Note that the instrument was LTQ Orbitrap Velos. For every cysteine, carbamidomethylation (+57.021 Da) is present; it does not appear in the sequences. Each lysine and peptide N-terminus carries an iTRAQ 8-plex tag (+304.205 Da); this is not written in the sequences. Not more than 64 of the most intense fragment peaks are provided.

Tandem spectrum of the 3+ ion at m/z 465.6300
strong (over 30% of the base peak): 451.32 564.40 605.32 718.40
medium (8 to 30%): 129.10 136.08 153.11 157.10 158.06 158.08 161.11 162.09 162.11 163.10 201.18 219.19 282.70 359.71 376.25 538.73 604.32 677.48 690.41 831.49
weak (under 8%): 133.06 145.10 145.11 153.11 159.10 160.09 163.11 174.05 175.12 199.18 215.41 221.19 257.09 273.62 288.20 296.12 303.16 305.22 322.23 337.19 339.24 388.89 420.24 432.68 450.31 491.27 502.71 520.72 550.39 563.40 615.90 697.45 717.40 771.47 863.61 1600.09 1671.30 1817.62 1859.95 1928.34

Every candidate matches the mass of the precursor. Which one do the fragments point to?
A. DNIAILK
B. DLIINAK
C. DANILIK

Selected: C, DANILIK.

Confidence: 99%
Fragment annotation:
282.70 y2 2+
305.22 intact tag
339.24 y3 2+
420.24 b1
451.32 y1
491.27 b2
564.40 y2
605.32 b3
677.48 y3
690.41 a4
718.40 b4
831.49 b5